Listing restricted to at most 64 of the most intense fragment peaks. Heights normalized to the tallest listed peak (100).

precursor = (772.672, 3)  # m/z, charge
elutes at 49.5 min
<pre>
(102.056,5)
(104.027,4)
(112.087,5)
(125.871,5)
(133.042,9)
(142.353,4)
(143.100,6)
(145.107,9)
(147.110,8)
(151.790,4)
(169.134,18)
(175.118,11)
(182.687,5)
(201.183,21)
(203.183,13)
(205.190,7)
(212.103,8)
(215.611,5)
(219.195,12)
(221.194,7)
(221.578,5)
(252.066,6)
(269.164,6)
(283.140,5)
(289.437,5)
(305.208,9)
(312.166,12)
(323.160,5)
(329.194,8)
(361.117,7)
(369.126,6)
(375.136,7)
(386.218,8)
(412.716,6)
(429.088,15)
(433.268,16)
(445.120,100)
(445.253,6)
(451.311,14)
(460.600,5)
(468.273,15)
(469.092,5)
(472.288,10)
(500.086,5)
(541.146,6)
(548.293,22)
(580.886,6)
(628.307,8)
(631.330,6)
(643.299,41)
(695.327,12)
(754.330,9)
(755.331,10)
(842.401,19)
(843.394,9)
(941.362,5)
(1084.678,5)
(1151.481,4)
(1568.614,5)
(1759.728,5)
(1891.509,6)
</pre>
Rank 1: [+304.2054]-YC[+57.0215]VDVNEC[+57.0215]EAEPC[+57.0215]GPGR (very strong, 99%)
Modifications: an iTRAQ 8-plex tag on the N-terminus, carbamidomethylation on C2, carbamidomethylation on C8 and carbamidomethylation on C13; Calculated monoisotopic mass: 2314.9924 Da; Backbone bonds with an ion: 8 of 16; Precursor neutral mass: 2314.994 Da; Order taken from the database: V3-D4, V5-E9, A10-E11, P12-C13, P15-G16
Peaks accounted for: 102.056 immonium E, 112.087 immonium R-NH3, 133.042 immonium C(cam), 175.118 y1, 212.103 int GPG, 305.208 cleaved tag, 312.166 y3-NH3, 329.194 y3, 361.117 int C[+57.0215]EA, 375.136 int C[+57.0215]VD, 386.218 y4, 468.273 b1, 628.307 b2, 643.299 y6, 754.330 y7-H2O, 755.331 y7-NH3, 842.401 b4, 843.394 y8

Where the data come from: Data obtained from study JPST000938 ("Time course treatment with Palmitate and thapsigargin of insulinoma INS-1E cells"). The sample analysed here came from Rattus rattus. Recorded for this sample: material: INS-1E insulinoma cells; strain: INS-1E. Protease: trypsin. Precursors were fragmented using HCD; instrument: LTQ Orbitrap Velos.